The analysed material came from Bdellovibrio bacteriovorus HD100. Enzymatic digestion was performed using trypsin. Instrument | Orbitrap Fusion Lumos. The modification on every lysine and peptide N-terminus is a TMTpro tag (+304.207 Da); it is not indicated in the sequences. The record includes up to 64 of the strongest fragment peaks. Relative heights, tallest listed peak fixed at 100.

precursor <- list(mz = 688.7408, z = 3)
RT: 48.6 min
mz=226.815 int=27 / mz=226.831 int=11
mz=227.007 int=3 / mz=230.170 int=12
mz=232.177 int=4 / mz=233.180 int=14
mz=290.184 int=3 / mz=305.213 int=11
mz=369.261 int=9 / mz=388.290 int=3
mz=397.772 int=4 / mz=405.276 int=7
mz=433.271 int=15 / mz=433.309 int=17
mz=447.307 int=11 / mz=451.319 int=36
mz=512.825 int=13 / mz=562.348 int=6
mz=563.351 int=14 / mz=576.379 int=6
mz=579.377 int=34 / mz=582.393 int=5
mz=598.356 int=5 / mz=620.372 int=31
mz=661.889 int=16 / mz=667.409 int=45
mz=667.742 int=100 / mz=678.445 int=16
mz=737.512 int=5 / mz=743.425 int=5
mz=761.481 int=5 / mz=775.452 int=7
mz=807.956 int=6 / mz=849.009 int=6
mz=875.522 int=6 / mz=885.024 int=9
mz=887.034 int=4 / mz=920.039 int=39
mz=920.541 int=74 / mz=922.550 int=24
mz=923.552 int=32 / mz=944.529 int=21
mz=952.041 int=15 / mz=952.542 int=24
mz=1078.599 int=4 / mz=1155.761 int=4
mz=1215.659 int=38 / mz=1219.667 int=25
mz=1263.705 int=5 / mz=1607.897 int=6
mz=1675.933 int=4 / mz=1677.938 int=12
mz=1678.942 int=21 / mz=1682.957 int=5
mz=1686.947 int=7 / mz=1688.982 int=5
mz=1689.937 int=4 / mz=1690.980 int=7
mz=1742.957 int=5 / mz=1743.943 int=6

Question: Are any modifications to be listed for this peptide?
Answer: Yes, oxidation on M7.

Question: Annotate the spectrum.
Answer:
* 451.319 = y1 +K
* 579.377 = y2 +Q
* 678.445 = y3 +V
* 737.512 = b1 +K
* 369.261 = b1(2+)
* 397.772 = b2(2+) +G
* 447.307 = b3(2+) +V
* 512.825 = b4(2+) +M
* 563.351 = b5(2+) +T
* 620.372 = b6(2+) +N
* 743.425 = b8(2+) +M[Oxidation]V
* 433.309 = y1-18
* 562.348 = y2-17
* 761.481 = y4-64
* 875.522 = y5-64
* 1263.705 = y9-64
* 667.409 = prec-64(3+)
* 305.213 = cleaved tag
* 667.742 = prec-64(3+) iso1

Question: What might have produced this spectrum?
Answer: KGVMTNM[Oxidation]VQK (very strong)

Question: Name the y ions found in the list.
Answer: y1, y2 and y3.